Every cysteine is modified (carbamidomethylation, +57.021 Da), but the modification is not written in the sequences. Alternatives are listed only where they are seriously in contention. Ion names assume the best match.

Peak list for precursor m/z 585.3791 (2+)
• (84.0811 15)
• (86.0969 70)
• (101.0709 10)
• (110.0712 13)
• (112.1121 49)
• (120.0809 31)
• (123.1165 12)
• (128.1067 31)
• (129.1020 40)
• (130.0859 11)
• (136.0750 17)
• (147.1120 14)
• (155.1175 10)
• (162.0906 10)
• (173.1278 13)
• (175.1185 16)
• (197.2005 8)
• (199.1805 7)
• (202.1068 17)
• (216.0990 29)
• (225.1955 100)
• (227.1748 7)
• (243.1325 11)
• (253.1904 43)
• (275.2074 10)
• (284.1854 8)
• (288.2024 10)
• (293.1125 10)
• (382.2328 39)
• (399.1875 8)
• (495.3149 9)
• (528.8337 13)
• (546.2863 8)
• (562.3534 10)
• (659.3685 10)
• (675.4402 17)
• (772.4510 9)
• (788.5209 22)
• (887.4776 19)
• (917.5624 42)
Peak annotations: y1 +K 147.1120, y2 +K 275.2074, y5 +SSL 562.3534, y6 +I 675.4402, y7 +I 788.5209, y8 +E 917.5624, b2 +[+26.0157]-IL 253.1904, b3 +E 382.2328, b4 +I 495.3149, y1-H2O 129.1020, y1-NH3 130.0859, a1 112.1121, a2 225.1955, int II-CO 199.1805, int II 227.1748, int LE 243.1325, imm. K-NH3 84.0811, imm. L/I 86.0969
Potential peptides:
- [+26.0157]-ILEIISSLKK (0.50)
Precursor neutral mass: 1168.744 Da

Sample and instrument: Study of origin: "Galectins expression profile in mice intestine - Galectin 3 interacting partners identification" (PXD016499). Species sampled: Mus musculus. Experimental condition: strain: C57BL/6; material: jejunum enterocytes. Protein cleavage by trypsin. MS/MS fragmentation: HCD.